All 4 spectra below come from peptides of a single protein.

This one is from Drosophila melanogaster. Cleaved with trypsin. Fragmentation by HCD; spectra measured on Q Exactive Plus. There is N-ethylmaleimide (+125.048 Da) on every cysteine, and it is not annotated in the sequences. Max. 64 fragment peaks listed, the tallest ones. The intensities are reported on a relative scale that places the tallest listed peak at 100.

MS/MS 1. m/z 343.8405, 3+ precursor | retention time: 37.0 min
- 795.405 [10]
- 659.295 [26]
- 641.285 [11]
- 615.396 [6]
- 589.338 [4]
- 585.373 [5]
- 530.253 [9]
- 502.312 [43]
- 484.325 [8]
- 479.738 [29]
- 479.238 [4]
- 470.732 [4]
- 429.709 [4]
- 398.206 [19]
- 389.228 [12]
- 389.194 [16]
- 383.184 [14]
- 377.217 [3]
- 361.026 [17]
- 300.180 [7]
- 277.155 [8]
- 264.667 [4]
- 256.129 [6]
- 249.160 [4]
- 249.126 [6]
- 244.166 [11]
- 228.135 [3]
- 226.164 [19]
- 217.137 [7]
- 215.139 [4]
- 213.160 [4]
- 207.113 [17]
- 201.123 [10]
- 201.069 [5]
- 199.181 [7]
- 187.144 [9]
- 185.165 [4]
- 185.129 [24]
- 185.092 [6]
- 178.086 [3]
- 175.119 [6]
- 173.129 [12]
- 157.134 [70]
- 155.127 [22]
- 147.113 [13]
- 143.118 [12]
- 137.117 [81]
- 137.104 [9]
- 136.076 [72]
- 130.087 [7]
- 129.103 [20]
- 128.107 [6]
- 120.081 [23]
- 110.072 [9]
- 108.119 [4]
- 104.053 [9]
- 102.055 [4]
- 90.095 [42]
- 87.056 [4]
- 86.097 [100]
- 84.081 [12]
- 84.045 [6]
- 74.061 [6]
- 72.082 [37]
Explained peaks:
m/z 155.127: y1
m/z 383.184: y2
m/z 530.253: y3
m/z 659.295: y4
m/z 795.405: y5
m/z 398.206: y5++
m/z 479.738: y6++
m/z 137.117: y1-H2O
m/z 641.285: y4-H2O
m/z 470.732: y6-H2O++
m/z 207.113: a2
m/z 84.045: E-H2O immonium
m/z 102.055: E immonium
m/z 120.081: F immonium
m/z 136.076: Y immonium
Proposed sequence: AYK[Label:13C(6)15N(2)]EFCK[Label:13C(6)15N(2)]
Probability correct: 99%

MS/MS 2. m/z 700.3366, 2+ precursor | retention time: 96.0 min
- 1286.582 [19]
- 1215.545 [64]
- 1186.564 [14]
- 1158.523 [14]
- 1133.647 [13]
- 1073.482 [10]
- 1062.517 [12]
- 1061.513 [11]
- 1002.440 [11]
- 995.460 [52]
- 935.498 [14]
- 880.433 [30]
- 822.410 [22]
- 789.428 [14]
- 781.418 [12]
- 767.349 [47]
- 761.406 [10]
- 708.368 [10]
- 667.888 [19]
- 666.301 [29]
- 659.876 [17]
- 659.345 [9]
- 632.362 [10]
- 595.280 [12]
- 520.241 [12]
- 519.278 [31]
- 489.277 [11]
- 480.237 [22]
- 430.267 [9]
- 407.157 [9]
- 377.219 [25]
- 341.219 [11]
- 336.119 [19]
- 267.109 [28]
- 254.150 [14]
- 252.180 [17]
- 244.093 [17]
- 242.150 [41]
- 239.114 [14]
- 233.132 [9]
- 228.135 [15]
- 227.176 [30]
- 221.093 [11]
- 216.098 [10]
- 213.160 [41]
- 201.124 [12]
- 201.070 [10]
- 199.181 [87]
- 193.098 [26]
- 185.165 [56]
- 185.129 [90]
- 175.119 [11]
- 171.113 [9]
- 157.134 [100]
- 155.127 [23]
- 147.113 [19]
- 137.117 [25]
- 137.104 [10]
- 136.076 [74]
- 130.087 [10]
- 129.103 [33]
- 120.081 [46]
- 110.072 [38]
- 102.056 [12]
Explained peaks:
m/z 155.127: y1
m/z 252.180: y2
m/z 480.237: y3
m/z 666.301: y5
m/z 767.349: y6
m/z 880.433: y7
m/z 995.460: y8
m/z 1158.523: y9
m/z 1215.545: y10
m/z 1286.582: y11
m/z 185.129: b2
m/z 242.150: b3
m/z 520.241: b5
m/z 137.117: y1-H2O
m/z 157.134: a2
m/z 193.098: GY-CO internal
m/z 221.093: GY internal
m/z 336.119: GYD internal
m/z 407.157: AGYD internal
m/z 136.076: Y immonium
Proposed sequence: LAGYDLTADCPK[Label:13C(6)15N(2)]
Probability correct: 99%

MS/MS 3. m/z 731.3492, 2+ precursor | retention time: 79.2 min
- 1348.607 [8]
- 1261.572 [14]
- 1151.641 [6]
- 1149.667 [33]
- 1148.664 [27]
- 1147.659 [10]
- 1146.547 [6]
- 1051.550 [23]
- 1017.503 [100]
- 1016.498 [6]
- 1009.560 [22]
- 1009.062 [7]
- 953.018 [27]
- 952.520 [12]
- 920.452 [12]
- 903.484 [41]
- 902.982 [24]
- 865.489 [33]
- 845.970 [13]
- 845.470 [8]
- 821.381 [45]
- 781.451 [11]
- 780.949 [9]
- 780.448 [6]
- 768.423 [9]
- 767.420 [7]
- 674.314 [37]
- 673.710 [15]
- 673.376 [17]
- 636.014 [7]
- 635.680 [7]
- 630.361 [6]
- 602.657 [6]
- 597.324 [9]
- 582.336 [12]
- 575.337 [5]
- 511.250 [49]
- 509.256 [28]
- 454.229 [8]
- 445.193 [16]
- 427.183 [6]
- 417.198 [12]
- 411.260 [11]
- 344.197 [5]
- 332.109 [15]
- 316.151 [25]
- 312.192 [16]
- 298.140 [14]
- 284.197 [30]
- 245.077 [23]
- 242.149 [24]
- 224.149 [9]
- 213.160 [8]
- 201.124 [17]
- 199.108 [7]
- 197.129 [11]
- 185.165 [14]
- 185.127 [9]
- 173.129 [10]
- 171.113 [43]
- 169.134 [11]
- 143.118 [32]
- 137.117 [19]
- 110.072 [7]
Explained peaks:
m/z 185.127: y1
m/z 242.149: y2
m/z 454.229: y4
m/z 511.250: y5
m/z 674.314: y6
m/z 821.381: y7
m/z 920.452: y8
m/z 1017.503: y9
m/z 509.256: y9++
m/z 1146.547: y10
m/z 1261.572: y11
m/z 1348.607: y12
m/z 201.124: b2
m/z 316.151: b3
m/z 445.193: b4
m/z 298.140: b3-H2O
m/z 427.183: b4-H2O
m/z 173.129: a2
m/z 417.198: a4
m/z 332.109: SDE internal
m/z 344.197: PVF internal
Proposed sequence: LSDEPVFYGPDGR[Label:13C(6)15N(4)]
Probability correct: 99%

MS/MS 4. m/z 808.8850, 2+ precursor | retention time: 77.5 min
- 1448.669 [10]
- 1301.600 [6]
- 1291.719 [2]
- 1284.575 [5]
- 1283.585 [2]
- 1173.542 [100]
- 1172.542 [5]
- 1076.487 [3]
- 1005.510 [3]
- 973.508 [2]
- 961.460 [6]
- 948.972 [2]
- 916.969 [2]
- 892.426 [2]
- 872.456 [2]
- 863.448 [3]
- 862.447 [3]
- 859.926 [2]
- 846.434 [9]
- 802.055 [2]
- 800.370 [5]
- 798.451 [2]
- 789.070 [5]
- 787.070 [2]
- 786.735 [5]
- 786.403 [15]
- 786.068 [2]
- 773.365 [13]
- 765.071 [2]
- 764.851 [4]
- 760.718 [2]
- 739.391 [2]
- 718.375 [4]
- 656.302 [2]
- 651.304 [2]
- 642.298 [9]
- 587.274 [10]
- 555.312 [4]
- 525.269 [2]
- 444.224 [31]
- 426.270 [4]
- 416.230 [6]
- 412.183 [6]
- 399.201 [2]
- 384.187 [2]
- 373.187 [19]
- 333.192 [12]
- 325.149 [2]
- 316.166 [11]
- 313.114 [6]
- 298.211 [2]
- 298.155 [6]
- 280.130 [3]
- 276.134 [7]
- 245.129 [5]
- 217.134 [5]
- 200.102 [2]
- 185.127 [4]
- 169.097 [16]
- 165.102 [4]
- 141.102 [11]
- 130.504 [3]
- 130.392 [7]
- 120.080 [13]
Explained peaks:
m/z 185.127: y1
m/z 298.211: y2
m/z 426.270: y3
m/z 555.312: y4
m/z 718.375: y5
m/z 846.434: y6
m/z 961.460: y7
m/z 1076.487: y8
m/z 1173.542: y9
m/z 587.274: y9++
m/z 1301.600: y10
m/z 651.304: y10++
m/z 1448.669: y11
m/z 773.365: y12++
m/z 169.097: b2
m/z 316.166: b3
m/z 444.224: b4
m/z 656.302: b6
m/z 1283.585: y10-H2O
m/z 1284.575: y10-NH3
m/z 642.298: y10-H2O++
m/z 764.851: y12-NH3++
m/z 298.155: b3-H2O
m/z 141.102: a2
m/z 416.230: a4
m/z 800.370: precursor-NH3++
m/z 217.134: PF-CO internal
m/z 245.129: PF internal
m/z 276.134: FQ internal
m/z 373.187: PFQ internal
m/z 120.080: F immonium
Proposed sequence: APFQPDDQYEQLR[Label:13C(6)15N(4)]
Probability correct: 99%

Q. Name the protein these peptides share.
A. SD01637p (Paip1, Q7K581).

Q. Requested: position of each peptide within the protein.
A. APFQPDDQYEQLR (5-17), LAGYDLTADCPK (428-439), LSDEPVFYGPDGR (494-506), AYKEFCK (547-553).

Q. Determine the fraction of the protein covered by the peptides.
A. 45 of 559 residues, which is 8%.